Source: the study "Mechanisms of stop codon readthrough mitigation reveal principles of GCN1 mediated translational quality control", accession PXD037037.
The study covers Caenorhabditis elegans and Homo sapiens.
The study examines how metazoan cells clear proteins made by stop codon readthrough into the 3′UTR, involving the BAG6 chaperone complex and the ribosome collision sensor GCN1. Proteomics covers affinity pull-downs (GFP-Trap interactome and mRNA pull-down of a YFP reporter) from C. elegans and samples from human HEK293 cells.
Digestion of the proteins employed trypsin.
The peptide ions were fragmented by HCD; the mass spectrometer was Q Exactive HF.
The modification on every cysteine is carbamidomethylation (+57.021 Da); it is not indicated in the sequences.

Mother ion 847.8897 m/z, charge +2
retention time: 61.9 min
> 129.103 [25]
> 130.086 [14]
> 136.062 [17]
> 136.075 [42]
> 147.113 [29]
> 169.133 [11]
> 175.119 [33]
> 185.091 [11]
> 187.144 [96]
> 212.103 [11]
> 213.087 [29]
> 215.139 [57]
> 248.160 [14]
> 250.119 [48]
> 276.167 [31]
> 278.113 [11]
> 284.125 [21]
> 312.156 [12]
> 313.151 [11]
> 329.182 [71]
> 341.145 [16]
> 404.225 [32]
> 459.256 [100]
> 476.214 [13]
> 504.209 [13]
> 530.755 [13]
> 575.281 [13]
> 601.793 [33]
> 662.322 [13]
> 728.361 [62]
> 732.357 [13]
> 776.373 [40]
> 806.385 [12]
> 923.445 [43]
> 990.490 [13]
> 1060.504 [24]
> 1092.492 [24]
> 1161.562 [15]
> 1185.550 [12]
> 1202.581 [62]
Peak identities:
| m/z | ion |
|---|---|
| 147.113 | y(1) |
| 248.160 | y(2) |
| 459.256 | y(4) |
| 728.361 | y(7) |
| 1092.492 | y(11) |
| 312.156 | b(3) |
| 129.103 | y(1)-H2O |
| 130.086 | y(1)-NH3 |
| 169.133 | a(2) |
| 278.113 | int. GYG |
| 284.125 | int. PDA |
| 313.151 | int. PNT |
| 341.145 | int. PDAG |
| 504.209 | int. PDAGY |
| 136.075 | Imm-Y |
Sequence: VPDAGYGSGYPGDPNTK
Assignment confidence: highly likely
Modifications: none | Elemental formula: C74H107N19O27 | Mass error: +3.8 ppm | Intensity explained: 35% | Bond coverage: 6 of 16 | Source protein: Ribonuclease H2 subunit A (rnh-2, Q9U6P6) | Precursor neutral mass: 1693.765 Da | Order taken from the database: V1-D3, A4-Y6, G7-Y10, P11-D13, P14-N15